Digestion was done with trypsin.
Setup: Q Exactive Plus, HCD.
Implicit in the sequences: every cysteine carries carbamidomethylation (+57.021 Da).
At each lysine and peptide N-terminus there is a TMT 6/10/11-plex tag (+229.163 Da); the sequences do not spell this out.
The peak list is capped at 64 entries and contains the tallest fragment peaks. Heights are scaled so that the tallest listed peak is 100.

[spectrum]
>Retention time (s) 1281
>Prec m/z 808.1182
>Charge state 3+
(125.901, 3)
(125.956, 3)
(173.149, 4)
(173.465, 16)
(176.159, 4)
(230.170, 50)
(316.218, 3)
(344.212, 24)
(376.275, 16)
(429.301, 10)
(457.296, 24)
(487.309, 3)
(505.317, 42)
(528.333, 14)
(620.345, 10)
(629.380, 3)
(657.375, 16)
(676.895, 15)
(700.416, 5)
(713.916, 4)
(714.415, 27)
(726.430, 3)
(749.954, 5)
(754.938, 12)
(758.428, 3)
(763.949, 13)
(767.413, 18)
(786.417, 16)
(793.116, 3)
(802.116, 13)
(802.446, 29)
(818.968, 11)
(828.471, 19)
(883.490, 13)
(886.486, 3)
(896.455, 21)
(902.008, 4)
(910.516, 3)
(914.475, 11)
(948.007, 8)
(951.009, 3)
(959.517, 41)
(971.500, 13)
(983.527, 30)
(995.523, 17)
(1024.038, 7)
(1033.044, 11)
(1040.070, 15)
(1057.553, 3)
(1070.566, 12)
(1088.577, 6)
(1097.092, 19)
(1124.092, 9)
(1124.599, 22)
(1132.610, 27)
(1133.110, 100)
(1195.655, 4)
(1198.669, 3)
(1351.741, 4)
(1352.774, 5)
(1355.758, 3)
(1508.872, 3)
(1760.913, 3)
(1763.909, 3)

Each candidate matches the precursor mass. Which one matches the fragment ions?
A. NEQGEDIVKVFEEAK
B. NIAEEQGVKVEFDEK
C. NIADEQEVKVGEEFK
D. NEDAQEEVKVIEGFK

Select B (NIAEEQGVKVEFDEK). The matched b and y ions number 4 for A, 30 for B, 8 for C and 4 for D.

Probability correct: 99%
Annotation:
m/z 230.17: cleaved tag
m/z 316.22: a1
m/z 344.21: b1
m/z 376.28: y1
m/z 429.30: a2
m/z 457.30: b2
m/z 487.31: y2-H2O
m/z 505.32: y2
m/z 528.33: b3
m/z 620.35: y3
m/z 629.38: a4
m/z 657.38: b4
m/z 676.90: y7^2+
m/z 714.42: b9^2+
m/z 726.43: y8^2+
m/z 754.94: y9^2+
m/z 758.43: a5
m/z 763.95: b10^2+
m/z 767.41: y4
m/z 786.42: b5
m/z 802.12: parent-H2O^3+
m/z 802.45: parent-NH3^3+
m/z 818.97: y10^2+
m/z 828.47: b11^2+
m/z 883.49: y11^2+
m/z 886.49: a6
m/z 896.46: y5
m/z 902.01: b12^2+
m/z 914.48: b6
m/z 948.01: y12^2+
m/z 951.01: b13-NH3^2+
m/z 959.52: b13^2+
m/z 971.50: b7
m/z 983.53: y13^2+
m/z 995.52: y6
m/z 1024.04: b14^2+
m/z 1040.07: y14^2+
m/z 1070.57: b8
m/z 1352.77: y7
m/z 1508.87: y9